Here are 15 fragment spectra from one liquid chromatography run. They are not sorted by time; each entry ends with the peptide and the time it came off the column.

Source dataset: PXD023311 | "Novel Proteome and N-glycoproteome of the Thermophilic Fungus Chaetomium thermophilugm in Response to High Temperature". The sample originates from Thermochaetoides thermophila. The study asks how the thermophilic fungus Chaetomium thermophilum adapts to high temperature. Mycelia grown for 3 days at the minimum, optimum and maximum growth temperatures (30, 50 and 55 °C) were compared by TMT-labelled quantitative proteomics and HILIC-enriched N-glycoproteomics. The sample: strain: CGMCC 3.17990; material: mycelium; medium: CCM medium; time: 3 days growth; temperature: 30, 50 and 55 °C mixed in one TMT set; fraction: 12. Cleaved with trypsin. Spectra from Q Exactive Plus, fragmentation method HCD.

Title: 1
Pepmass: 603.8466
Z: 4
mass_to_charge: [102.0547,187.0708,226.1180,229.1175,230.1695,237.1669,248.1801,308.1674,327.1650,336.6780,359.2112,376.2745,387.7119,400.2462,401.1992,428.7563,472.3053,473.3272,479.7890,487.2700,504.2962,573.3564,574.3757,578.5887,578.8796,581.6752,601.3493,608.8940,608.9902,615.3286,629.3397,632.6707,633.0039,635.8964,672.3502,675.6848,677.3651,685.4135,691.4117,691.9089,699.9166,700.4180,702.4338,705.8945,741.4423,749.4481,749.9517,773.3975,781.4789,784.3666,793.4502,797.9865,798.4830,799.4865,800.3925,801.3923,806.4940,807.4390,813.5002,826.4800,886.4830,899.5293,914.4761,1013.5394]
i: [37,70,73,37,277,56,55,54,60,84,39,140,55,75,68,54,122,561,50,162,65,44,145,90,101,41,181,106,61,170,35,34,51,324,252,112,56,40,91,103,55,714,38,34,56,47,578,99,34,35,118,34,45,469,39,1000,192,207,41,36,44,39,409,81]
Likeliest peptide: [+229.1629]-EQQGEIVENK[+229.1629]PQTPK[+229.1629] (prob. 0.99)
Marked peaks: 376.2745: y1+, 473.3272: y2+, 237.1669: y2++, 574.3757: y3+, 702.4338: y4+, 799.4865: y5+, 400.2462: y5++, 578.8796: y6++, 635.8964: y7++, 700.4180: y8++, 749.9517: y9++, 806.4940: y10++, 899.5293: y12++, 359.2112: b1+, 487.2700: b2+, 615.3286: b3+, 672.3502: b4+, 801.3923: b5+, 914.4761: b6+, 1013.5394: b7+, 807.4390: b10++, 685.4135: y4-NH3+, 781.4789: y5-H2O+, 691.4117: y8-H2O++, 691.9089: y8-NH3++, 741.4423: y9-NH3++, 797.9865: y10-NH3++, 784.3666: b5-NH3+, 773.3975: a5+, 886.4830: a6+, 187.0708: internal-GE, 226.1180: internal-PQ, 229.1175: internal-VE, 327.1650: internal-PQT, 472.3053: internal-NK[+229.1629], 601.3493: internal-ENK[+229.1629], 102.0547: imm(E), 230.1695: tag ion, 798.4830: y10-NH3++ M+1
RT (min): 13.4

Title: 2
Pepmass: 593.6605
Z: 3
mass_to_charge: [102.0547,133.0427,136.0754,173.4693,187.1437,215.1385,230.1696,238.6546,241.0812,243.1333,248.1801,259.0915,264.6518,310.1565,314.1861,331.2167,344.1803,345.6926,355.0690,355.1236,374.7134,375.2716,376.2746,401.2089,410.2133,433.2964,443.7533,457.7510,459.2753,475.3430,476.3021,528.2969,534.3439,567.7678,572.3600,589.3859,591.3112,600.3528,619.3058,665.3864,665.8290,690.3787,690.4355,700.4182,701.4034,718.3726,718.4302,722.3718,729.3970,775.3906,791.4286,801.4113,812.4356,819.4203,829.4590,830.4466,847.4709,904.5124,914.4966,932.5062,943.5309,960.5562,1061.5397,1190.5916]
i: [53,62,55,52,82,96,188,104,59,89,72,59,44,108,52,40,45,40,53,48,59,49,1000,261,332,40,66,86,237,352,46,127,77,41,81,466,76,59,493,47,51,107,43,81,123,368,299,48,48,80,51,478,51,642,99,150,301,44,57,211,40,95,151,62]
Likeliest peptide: [+229.1629]-TQC[+57.0215]VTLEENVK[+229.1629] (prob. 0.99)
Marked peaks: 376.2746: y1+, 475.3430: y2+, 589.3859: y3+, 718.4302: y4+, 847.4709: y5+, 960.5562: y6+, 331.2167: b1+, 459.2753: b2+, 619.3058: b3+, 718.3726: b4+, 819.4203: b5+, 932.5062: b6+, 1061.5397: b7+, 1190.5916: b8+, 572.3600: y3-NH3+, 700.4182: y4-H2O+, 701.4034: y4-NH3+, 829.4590: y5-H2O+, 830.4466: y5-NH3+, 943.5309: y6-NH3+, 801.4113: b5-H2O+, 914.4966: b6-H2O+, 591.3112: a3+, 690.3787: a4+, 791.4286: a5+, 904.5124: a6+, 187.1437: internal-TL-CO, 215.1385: internal-TL, 241.0812: internal-EE-H2O, 243.1333: internal-LE, 259.0915: internal-EE, 344.1803: internal-TLE, 102.0547: imm(E), 133.0427: imm(C(cam)), 230.1696: tag ion
RT (min): 17.6

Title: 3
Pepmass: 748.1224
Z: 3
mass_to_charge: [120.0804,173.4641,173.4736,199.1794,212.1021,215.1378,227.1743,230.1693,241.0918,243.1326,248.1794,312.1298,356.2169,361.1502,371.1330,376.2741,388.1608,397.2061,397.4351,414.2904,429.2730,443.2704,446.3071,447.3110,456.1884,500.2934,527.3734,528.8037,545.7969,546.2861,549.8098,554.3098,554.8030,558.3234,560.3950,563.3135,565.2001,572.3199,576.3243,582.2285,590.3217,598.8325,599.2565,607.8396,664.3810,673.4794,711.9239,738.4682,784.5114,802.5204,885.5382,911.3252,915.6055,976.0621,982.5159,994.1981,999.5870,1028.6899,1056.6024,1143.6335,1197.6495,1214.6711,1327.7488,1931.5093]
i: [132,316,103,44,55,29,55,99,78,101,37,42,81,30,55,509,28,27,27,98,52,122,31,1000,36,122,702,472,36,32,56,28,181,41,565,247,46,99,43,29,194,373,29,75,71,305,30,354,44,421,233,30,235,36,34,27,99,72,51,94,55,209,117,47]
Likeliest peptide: [+229.1629]-IALPNFNGSALIELIAK[+229.1629] (prob. 0.99)
Marked peaks: 376.2741: y1+, 447.3110: y2+, 560.3950: y3+, 673.4794: y4+, 802.5204: y5+, 915.6055: y6+, 1028.6899: y7+, 414.2904: b2+, 527.3734: b3+, 738.4682: b5+, 885.5382: b6+, 999.5870: b7+, 1056.6024: b8+, 1143.6335: b9+, 1214.6711: b10+, 1327.7488: b11+, 784.5114: y5-H2O+, 1197.6495: b10-NH3+, 199.1794: internal-LI-CO, 212.1021: internal-PN, 215.1378: internal-IE-CO, 227.1743: internal-LI, 243.1326: internal-IE, 356.2169: internal-LIE, 120.0804: imm(F), 230.1693: tag ion
RT (min): 36.7

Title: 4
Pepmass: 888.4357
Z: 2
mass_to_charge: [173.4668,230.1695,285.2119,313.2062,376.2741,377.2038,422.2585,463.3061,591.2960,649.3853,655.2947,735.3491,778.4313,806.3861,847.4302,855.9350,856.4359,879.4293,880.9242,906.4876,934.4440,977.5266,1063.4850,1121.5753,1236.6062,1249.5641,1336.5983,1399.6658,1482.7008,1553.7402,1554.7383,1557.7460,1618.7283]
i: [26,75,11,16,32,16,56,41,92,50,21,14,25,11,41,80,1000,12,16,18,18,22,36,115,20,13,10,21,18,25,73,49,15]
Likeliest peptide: [+229.1629]-M[+15.9949]YDGSAQEWSK[+229.1629] (prob. 0.99)
Marked peaks: 376.2741: y1+, 463.3061: y2+, 649.3853: y3+, 778.4313: y4+, 906.4876: y5+, 977.5266: y6+, 1121.5753: y8+, 1236.6062: y9+, 1399.6658: y10+, 377.2038: b1+, 655.2947: b3+, 591.2960: b3-CH4SO+, 735.3491: b5-CH4SO+, 806.3861: b6-CH4SO+, 934.4440: b7-CH4SO+, 1063.4850: b8-CH4SO+, 1249.5641: b9-CH4SO+, 1336.5983: b10-CH4SO+, 856.4359: parent-CH4SO++, 879.4293: parent-H2O++, 230.1695: tag ion
RT (min): 17.7

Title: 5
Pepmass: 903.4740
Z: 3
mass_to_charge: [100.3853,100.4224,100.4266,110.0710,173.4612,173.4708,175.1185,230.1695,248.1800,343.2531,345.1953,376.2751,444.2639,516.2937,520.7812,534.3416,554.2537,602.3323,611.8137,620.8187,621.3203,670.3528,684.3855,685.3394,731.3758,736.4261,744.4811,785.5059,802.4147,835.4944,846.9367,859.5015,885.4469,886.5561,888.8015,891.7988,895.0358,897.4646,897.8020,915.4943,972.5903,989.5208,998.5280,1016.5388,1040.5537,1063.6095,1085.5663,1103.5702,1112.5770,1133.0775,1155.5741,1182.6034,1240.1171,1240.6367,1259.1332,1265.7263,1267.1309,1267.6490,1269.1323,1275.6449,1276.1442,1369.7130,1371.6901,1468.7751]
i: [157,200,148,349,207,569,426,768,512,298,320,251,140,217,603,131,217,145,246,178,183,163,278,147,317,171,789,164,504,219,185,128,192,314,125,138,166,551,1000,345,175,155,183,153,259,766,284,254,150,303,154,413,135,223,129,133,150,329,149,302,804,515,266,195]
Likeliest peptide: [+229.1629]-DVSAEALTSHVTLDK[+229.1629]ESYER (prob. 0.99)
Marked peaks: 175.1185: y1+, 554.2537: y4+, 1040.5537: y6+, 520.7812: y6++, 1155.5741: y7+, 1369.7130: y9+, 1468.7751: y10+, 846.9367: y12++, 897.4646: y13++, 989.5208: y15++, 1133.0775: y18++, 1182.6034: y19++, 345.1953: b1+, 444.2639: b2+, 602.3323: b4+, 731.3758: b5+, 802.4147: b6+, 915.4943: b7+, 1016.5388: b8+, 1103.5702: b9+, 1240.6367: b10+, 620.8187: b10++, 670.3528: b11++, 1267.6490: b19++, 998.5280: b8-H2O+, 1085.5663: b9-H2O+, 611.8137: b10-H2O++, 1259.1332: b19-NH3++, 897.8020: parent-NH3+++, 110.0710: imm(H), 230.1695: tag ion, 621.3203: b10++ M+1
RT (min): 21.2

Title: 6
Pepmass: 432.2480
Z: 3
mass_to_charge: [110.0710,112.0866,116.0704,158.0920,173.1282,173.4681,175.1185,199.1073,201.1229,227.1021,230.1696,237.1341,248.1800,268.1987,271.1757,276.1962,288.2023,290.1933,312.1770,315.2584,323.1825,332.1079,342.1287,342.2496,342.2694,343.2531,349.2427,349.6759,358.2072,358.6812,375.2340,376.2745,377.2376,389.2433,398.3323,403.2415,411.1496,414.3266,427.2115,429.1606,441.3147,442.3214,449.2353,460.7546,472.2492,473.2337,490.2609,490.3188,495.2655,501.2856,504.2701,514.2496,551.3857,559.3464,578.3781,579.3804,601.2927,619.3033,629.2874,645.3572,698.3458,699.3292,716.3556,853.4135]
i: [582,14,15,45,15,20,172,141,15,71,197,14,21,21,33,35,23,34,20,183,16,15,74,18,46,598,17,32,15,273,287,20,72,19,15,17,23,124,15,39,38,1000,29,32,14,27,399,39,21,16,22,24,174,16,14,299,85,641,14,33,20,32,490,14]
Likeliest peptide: [+229.1629]-IVHPEDSLR (prob. 0.99)
Marked peaks: 175.1185: y1+, 288.2023: y2+, 375.2340: y3+, 490.2609: y4+, 619.3033: y5+, 716.3556: y6+, 358.6812: y6++, 853.4135: y7+, 427.2115: y7++, 343.2531: b1+, 442.3214: b2+, 579.3804: b3+, 290.1933: b3++, 403.2415: b5++, 460.7546: b6++, 504.2701: b7++, 158.0920: y1-NH3+, 271.1757: y2-NH3+, 358.2072: y3-NH3+, 472.2492: y4-H2O+, 473.2337: y4-NH3+, 601.2927: y5-H2O+, 698.3458: y6-H2O+, 699.3292: y6-NH3+, 349.6759: y6-H2O++, 495.2655: b7-H2O++, 315.2584: a1+, 414.3266: a2+, 551.3857: a3+, 173.1282: internal-SL-CO, 199.1073: internal-PE-CO, 201.1229: internal-SL, 227.1021: internal-PE, 237.1341: internal-VH, 332.1079: internal-EDS, 342.1287: internal-PED, 429.1606: internal-PEDS, 110.0710: imm(H), 112.0866: imm(R-NH3), 230.1696: tag ion
RT (min): 13.2

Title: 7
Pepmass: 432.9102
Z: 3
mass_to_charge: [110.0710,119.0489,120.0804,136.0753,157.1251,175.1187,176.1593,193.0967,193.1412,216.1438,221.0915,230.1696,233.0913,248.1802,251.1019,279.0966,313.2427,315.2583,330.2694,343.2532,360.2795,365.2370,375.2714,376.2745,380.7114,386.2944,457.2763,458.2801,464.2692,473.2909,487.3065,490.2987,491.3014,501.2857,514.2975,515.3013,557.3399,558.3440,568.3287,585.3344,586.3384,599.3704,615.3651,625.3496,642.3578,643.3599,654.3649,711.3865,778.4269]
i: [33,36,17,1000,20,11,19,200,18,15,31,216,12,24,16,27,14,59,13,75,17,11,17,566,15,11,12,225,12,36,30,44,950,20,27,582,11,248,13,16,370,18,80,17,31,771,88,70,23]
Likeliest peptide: [+229.1629]-IDGAGYDK[+229.1629] (prob. 0.99)
Marked peaks: 376.2745: y1+, 491.3014: y2+, 654.3649: y3+, 711.3865: y4+, 343.2532: b1+, 458.2801: b2+, 515.3013: b3+, 586.3384: b4+, 643.3599: b5+, 473.2909: y2-H2O+, 568.3287: b4-H2O+, 625.3496: b5-H2O+, 315.2583: a1+, 487.3065: a3+, 558.3440: a4+, 615.3651: a5+, 193.0967: internal-GY-CO, 221.0915: internal-GY, 251.1019: internal-YD-CO, 279.0966: internal-YD, 136.0753: imm(Y), 230.1696: tag ion
RT (min): 15.6

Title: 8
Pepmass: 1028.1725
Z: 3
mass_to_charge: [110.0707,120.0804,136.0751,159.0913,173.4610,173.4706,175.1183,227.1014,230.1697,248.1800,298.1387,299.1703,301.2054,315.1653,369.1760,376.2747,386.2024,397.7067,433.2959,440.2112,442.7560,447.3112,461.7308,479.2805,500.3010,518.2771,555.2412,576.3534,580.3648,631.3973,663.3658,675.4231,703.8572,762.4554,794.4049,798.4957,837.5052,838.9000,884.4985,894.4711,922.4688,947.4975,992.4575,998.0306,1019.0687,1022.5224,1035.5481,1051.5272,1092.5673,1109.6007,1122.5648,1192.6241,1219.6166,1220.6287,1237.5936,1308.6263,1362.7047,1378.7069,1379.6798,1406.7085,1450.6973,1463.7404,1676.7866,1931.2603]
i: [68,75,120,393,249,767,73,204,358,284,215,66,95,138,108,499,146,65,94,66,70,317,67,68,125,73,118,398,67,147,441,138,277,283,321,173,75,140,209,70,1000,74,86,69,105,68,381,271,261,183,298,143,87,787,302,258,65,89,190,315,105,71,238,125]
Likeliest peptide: [+229.1629]-AQAYMQLGQWPEAAADAEC[+57.0215]SVEAK[+229.1629] (prob. 0.99)
Marked peaks: 376.2747: y1+, 447.3112: y2+, 576.3534: y3+, 675.4231: y4+, 762.4554: y5+, 1051.5272: y7+, 1122.5648: y8+, 1237.5936: y9+, 1308.6263: y10+, 1450.6973: y12+, 1676.7866: y14+, 838.9000: y14++, 301.2054: b1+, 500.3010: b3+, 663.3658: b4+, 794.4049: b5+, 922.4688: b6+, 1035.5481: b7+, 1092.5673: b8+, 1220.6287: b9+, 1406.7085: b10+, 894.4711: a6+, 1192.6241: a9+, 1378.7069: a10+, 227.1014: internal-PE, 298.1387: internal-PEA, 299.1703: internal-QLG, 369.1760: internal-PEAA, 440.2112: internal-PEAAA, 555.2412: internal-PEAAAD, 136.0751: imm(Y), 159.0913: imm(W), 230.1697: tag ion
RT (min): 31.5

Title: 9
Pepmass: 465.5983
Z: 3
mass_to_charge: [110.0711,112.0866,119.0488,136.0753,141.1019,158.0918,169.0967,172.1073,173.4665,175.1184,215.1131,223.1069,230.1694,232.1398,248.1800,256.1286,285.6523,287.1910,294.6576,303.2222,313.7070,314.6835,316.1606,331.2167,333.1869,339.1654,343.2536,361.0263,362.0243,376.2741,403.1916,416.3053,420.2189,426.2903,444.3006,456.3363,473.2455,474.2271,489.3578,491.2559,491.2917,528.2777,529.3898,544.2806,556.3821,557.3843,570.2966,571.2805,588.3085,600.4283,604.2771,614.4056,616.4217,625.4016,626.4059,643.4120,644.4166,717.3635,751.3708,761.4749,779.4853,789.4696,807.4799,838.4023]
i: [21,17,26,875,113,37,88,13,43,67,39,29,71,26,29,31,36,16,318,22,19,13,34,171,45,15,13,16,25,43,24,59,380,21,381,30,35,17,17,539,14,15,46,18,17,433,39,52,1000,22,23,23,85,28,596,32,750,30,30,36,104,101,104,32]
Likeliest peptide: [+229.1629]-TILSYPASTGR (prob. 0.99)
Marked peaks: 175.1184: y1+, 232.1398: y2+, 333.1869: y3+, 420.2189: y4+, 491.2559: y5+, 588.3085: y6+, 294.6576: y6++, 751.3708: y7+, 838.4023: y8+, 331.2167: b1+, 444.3006: b2+, 557.3843: b3+, 644.4166: b4+, 807.4799: b5+, 158.0918: y1-NH3+, 215.1131: y2-NH3+, 316.1606: y3-NH3+, 403.1916: y4-NH3+, 473.2455: y5-H2O+, 474.2271: y5-NH3+, 570.2966: y6-H2O+, 571.2805: y6-NH3+, 285.6523: y6-H2O++, 426.2903: b2-H2O+, 626.4059: b4-H2O+, 789.4696: b5-H2O+, 303.2222: a1+, 416.3053: a2+, 529.3898: a3+, 616.4217: a4+, 779.4853: a5+, 141.1019: internal-PA-CO, 169.0967: internal-PA, 256.1286: internal-PAS, 112.0866: imm(R-NH3), 136.0753: imm(Y), 230.1694: tag ion
RT (min): 19.3

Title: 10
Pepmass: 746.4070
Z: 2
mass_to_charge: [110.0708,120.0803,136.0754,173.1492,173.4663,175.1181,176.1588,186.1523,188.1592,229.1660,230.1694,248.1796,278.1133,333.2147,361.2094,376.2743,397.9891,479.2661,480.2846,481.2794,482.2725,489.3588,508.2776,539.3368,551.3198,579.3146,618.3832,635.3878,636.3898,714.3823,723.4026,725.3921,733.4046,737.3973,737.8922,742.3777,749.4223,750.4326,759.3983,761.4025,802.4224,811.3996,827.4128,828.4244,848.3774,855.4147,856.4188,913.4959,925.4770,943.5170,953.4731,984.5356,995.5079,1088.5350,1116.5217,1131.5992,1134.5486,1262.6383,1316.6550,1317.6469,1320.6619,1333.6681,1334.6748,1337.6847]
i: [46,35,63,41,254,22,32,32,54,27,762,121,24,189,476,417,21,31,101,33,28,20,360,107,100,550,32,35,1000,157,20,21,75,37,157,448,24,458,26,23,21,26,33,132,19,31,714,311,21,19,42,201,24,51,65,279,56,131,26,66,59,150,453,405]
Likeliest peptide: [+229.1629]-MFAYNPYK[+229.1629] (prob. 0.99)
Marked peaks: 376.2743: y1+, 539.3368: y2+, 636.3898: y3+, 750.4326: y4+, 913.4959: y5+, 984.5356: y6+, 1131.5992: y7+, 361.2094: b1+, 508.2776: b2+, 579.3146: b3+, 742.3777: b4+, 856.4188: b5+, 953.4731: b6+, 618.3832: y3-H2O+, 733.4046: y4-NH3+, 333.2147: a1+, 480.2846: a2+, 551.3198: a3+, 714.3823: a4+, 828.4244: a5+, 925.4770: a6+, 737.3973: parent-H2O++, 737.8922: parent-NH3++, 278.1133: internal-YN, 120.0803: imm(F), 136.0754: imm(Y), 230.1694: tag ion
RT (min): 25.5

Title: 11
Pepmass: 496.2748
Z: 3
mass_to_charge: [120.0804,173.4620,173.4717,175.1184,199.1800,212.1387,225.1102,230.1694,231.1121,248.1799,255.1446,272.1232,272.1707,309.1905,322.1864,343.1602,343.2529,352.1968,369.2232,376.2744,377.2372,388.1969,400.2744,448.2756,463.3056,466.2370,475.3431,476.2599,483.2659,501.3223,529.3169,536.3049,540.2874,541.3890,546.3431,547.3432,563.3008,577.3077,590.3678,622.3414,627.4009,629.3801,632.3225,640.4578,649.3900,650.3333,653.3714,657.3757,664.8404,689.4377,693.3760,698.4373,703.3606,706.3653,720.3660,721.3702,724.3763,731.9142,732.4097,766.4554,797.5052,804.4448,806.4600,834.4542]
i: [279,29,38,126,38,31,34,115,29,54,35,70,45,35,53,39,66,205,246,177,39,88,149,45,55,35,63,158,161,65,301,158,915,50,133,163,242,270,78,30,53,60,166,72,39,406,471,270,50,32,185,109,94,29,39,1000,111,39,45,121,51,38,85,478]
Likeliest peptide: [+229.1629]-FADSALIGNPPR (prob. 0.90)
Marked peaks: 175.1184: y1+, 272.1707: y2+, 369.2232: y3+, 483.2659: y4+, 540.2874: y5+, 653.3714: y6+, 766.4554: y7+, 377.2372: b1+, 448.2756: b2+, 563.3008: b3+, 650.3333: b4+, 721.3702: b5+, 834.4542: b6+, 255.1446: y2-NH3+, 352.1968: y3-NH3+, 466.2370: y4-NH3+, 632.3225: b4-H2O+, 703.3606: b5-H2O+, 622.3414: a4+, 693.3760: a5+, 806.4600: a6+, 120.0804: imm(F), 230.1694: tag ion
RT (min): 22.9

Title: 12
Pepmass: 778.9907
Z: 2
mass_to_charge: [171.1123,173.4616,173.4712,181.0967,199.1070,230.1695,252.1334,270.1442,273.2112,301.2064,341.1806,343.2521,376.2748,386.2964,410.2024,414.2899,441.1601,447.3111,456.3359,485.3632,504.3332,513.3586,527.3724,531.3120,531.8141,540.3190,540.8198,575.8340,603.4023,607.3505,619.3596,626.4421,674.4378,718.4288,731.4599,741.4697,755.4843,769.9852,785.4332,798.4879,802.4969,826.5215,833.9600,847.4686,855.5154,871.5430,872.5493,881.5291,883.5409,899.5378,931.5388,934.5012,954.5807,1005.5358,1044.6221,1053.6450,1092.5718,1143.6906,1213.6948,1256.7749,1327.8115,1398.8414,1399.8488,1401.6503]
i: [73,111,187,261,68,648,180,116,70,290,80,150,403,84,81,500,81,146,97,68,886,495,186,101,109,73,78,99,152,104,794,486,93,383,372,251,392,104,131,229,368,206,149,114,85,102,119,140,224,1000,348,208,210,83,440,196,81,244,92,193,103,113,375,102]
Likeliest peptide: [+229.1629]-ALVLEAGAVQK[+229.1629] (prob. 0.99)
Marked peaks: 376.2748: y1+, 504.3332: y2+, 603.4023: y3+, 674.4378: y4+, 731.4599: y5+, 802.4969: y6+, 931.5388: y7+, 1044.6221: y8+, 1143.6906: y9+, 1256.7749: y10+, 301.2064: b1+, 414.2899: b2+, 513.3586: b3+, 626.4421: b4+, 755.4843: b5+, 826.5215: b6+, 883.5409: b7+, 954.5807: b8+, 1053.6450: b9+, 273.2112: a1+, 386.2964: a2+, 485.3632: a3+, 769.9852: parent-H2O++, 171.1123: internal-AV, 230.1695: tag ion
RT (min): 23.3

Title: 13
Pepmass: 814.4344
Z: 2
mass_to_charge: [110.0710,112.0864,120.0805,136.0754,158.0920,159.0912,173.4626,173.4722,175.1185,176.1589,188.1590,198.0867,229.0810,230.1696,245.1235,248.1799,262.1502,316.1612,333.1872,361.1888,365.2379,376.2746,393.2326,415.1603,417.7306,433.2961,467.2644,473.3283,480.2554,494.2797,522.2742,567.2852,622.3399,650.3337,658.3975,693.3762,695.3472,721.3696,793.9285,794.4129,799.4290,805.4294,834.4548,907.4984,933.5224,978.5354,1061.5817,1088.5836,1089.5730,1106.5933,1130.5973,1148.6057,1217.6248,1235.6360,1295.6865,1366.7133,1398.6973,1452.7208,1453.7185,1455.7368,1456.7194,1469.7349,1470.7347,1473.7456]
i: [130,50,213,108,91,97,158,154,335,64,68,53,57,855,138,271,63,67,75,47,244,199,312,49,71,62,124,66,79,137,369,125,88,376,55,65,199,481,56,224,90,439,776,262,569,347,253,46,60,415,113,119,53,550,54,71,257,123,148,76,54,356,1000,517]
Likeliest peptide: [+229.1629]-YEQALVQSFASR (prob. 0.99)
Marked peaks: 175.1185: y1+, 262.1502: y2+, 333.1872: y3+, 480.2554: y4+, 567.2852: y5+, 695.3472: y6+, 794.4129: y7+, 907.4984: y8+, 978.5354: y9+, 1106.5933: y10+, 1235.6360: y11+, 393.2326: b1+, 522.2742: b2+, 650.3337: b3+, 721.3696: b4+, 834.4548: b5+, 933.5224: b6+, 1061.5817: b7+, 1148.6057: b8+, 1295.6865: b9+, 1366.7133: b10+, 158.0920: y1-NH3+, 245.1235: y2-NH3+, 316.1612: y3-NH3+, 1088.5836: y10-H2O+, 1089.5730: y10-NH3+, 1217.6248: y11-H2O+, 1130.5973: b8-H2O+, 365.2379: a1+, 494.2797: a2+, 622.3399: a3+, 693.3762: a4+, 805.4294: parent-H2O++, 112.0864: imm(R-NH3), 120.0805: imm(F), 136.0754: imm(Y), 230.1696: tag ion
RT (min): 26.5

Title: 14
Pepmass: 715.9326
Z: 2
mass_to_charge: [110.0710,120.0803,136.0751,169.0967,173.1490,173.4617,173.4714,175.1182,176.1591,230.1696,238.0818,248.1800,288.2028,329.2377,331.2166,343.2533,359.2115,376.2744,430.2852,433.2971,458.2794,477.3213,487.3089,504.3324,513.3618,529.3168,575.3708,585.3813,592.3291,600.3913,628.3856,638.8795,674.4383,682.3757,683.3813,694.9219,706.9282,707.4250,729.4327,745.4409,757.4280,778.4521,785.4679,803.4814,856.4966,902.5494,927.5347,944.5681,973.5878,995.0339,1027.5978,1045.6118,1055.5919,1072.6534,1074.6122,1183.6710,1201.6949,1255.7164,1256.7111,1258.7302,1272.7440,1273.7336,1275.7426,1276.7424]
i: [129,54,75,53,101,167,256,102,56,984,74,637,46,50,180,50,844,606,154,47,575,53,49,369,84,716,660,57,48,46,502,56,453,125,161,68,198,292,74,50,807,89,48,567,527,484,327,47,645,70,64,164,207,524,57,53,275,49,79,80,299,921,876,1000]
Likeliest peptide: [+229.1629]-EVAVEVAQK[+229.1629] (prob. 0.99)
Marked peaks: 376.2744: y1+, 504.3324: y2+, 575.3708: y3+, 674.4383: y4+, 803.4814: y5+, 902.5494: y6+, 973.5878: y7+, 1072.6534: y8+, 359.2115: b1+, 458.2794: b2+, 529.3168: b3+, 628.3856: b4+, 757.4280: b5+, 856.4966: b6+, 927.5347: b7+, 1055.5919: b8+, 487.3089: y2-NH3+, 785.4679: y5-H2O+, 331.2166: a1+, 430.2852: a2+, 600.3913: a4+, 729.4327: a5+, 1027.5978: a8+, 706.9282: parent-H2O++, 707.4250: parent-NH3++, 230.1696: tag ion
RT (min): 17.2

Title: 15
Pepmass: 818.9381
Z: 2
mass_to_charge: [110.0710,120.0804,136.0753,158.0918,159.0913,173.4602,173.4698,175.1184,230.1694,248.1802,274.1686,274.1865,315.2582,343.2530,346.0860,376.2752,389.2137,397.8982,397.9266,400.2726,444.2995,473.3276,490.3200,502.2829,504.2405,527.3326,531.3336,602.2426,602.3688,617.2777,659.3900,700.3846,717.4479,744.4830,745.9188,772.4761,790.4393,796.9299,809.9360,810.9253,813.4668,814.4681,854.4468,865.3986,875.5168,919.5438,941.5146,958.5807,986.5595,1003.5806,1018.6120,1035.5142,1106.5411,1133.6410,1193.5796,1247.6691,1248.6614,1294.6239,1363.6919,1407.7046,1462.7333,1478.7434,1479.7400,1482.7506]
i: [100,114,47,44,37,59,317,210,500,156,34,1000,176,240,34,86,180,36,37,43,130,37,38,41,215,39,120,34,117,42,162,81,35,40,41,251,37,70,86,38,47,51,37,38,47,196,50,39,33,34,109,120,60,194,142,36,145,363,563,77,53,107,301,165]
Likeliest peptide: [+229.1629]-ITSAGLFVDDDVR (prob. 0.99)
Marked peaks: 175.1184: y1+, 274.1865: y2+, 389.2137: y3+, 504.2405: y4+, 865.3986: y7+, 1035.5142: y9+, 1106.5411: y10+, 1193.5796: y11+, 1294.6239: y12+, 343.2530: b1+, 444.2995: b2+, 531.3336: b3+, 602.3688: b4+, 659.3900: b5+, 772.4761: b6+, 919.5438: b7+, 1018.6120: b8+, 1133.6410: b9+, 1248.6614: b10+, 1363.6919: b11+, 158.0918: y1-NH3+, 602.2426: y5-NH3+, 315.2582: a1+, 744.4830: a6+, 809.9360: parent-H2O++, 346.0860: internal-DDD, 120.0804: imm(F), 230.1694: tag ion
RT (min): 26.9